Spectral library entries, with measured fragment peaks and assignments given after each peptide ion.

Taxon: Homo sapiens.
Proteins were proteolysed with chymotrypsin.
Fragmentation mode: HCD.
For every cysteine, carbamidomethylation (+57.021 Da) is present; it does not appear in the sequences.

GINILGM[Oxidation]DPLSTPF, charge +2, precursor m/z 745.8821
129.102=6
136.075=5
144.621=3
148.509=14
167.071=4
171.113=5 = b2
171.493=4
178.316=92
178.322=42
188.071=6
195.972=4
203.357=5
205.097=5
228.134=5
246.685=5
246.774=4
248.648=5
262.243=5
263.139=100 = y2
285.156=26 = b3
359.029=5
360.133=4
364.186=5 = y3
367.414=5
370.245=8 = a4
398.240=10 = b4
452.916=5
511.324=7 = b5
525.238=5
643.313=9
667.212=5
718.308=7
730.341=8
736.838=7
802.148=5
830.409=5 = b8
897.510=5
1017.438=6
1125.644=6
1317.054=5
1402.818=5
Confidence: 0.99

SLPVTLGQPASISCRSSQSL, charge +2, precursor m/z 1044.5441
164.187=2
169.134=6 = internal PV-28
173.129=2 = a2
178.313=4
178.320=24
187.144=2 = internal TL-28
197.129=5 = internal PV
201.124=3 = b2
214.155=2
215.139=2 = internal TL
254.151=2
280.166=11 = b3-18
298.177=18 = b3
379.234=3 = b4-18
383.267=2
393.251=5
397.245=3 = b4
400.220=3 = internal TLGQ
411.261=6 = internal LPVT
450.272=2
454.267=2
462.272=5
468.282=2 = internal PVTLG
480.282=6 = b5-18
485.309=4
489.213=2
498.294=3 = b5
569.830=2
575.355=6
578.331=2
593.366=6 = b6-18
596.341=15 = internal PVTLGQ
600.336=2
611.376=3 = b6
646.815=3 = y12^2
650.390=2 = b7-18
701.840=2 = y13-18^2
778.447=3 = b8-18
796.459=3 = b8
837.391=2 = y7
846.419=2 = y16^2
879.437=2
924.421=12 = y8
935.974=3 = y18-17^2
944.484=13 = y18^2
946.535=2 = b10-18
1037.504=6 = y9
1124.536=8 = y10
1139.650=2
1195.573=3 = y11
1274.614=2 = y12-18
1276.618=3
1292.505=2
1292.625=100 = y12
1292.747=2
1355.482=3
1373.502=4
1404.651=2
1420.682=9 = y13
1460.682=5 = y14-17
1477.704=42 = y14
1590.786=9 = y15
1691.833=13 = y16
1791.906=3
Confidence: 0.99

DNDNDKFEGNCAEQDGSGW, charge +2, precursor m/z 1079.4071
159.092=22 = imm. W
178.316=100
178.323=20
188.071=29
205.097=41 = y1
216.113=8
230.077=10 = b2
240.098=9
244.093=12 = internal QD
262.119=66 = y2
299.098=12
317.109=8 = a3
345.105=18 = b3
349.150=15 = y3
355.125=15
361.118=11 = internal CAE
370.135=8
371.120=11
388.161=26 = y4-18
459.147=9 = b4
481.168=9
499.178=11
503.188=21 = y5-18
521.198=19 = y5
532.183=15
557.148=16 = b5-17
564.819=8
572.246=15
574.173=18 = b5
604.204=10
613.236=10
631.247=27 = y6-18
643.215=9
649.257=44 = y6
660.240=9
667.233=10
685.328=15
702.268=12 = b6
742.279=9
778.299=11 = y7
814.298=11
821.337=9 = a7
831.326=23 = b7-18
831.385=12
847.362=13
849.337=62 = b7
920.372=8
950.385=14 = a8
978.378=74 = b8
1132.416=9 = b10-17
1149.443=36 = b10
1162.425=9 = y11-18
1179.468=8
1180.435=11 = y11
1292.445=8 = b11-17
1309.468=22 = b11
1363.489=12 = b12-17
1380.510=22 = b12
1408.542=11
1492.523=16 = b13-17
1509.551=36 = b13
1584.636=8 = y14
1637.607=26 = b14
1752.635=16 = b15
Confidence: 0.99